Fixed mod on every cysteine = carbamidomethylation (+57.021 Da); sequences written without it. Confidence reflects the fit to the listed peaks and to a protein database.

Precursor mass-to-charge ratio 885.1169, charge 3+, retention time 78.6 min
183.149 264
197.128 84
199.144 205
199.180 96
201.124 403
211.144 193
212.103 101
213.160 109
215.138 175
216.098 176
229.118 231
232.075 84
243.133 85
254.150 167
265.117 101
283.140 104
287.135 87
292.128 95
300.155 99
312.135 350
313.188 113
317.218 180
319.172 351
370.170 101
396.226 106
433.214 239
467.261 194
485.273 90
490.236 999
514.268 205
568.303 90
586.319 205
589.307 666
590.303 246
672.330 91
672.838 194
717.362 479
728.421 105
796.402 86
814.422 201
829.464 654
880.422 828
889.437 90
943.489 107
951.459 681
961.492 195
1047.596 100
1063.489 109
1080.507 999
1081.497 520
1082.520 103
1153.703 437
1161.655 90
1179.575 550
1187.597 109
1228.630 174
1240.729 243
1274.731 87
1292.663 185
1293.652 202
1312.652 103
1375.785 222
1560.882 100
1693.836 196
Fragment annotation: -
Ranking: no confident match

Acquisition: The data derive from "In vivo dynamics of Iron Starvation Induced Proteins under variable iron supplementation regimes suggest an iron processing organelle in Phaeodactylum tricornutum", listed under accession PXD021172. Source organism: Phaeodactylum tricornutum. Conditions of this sample: material: cells. Digestion protease: trypsin. MS instrument: Q Exactive Plus.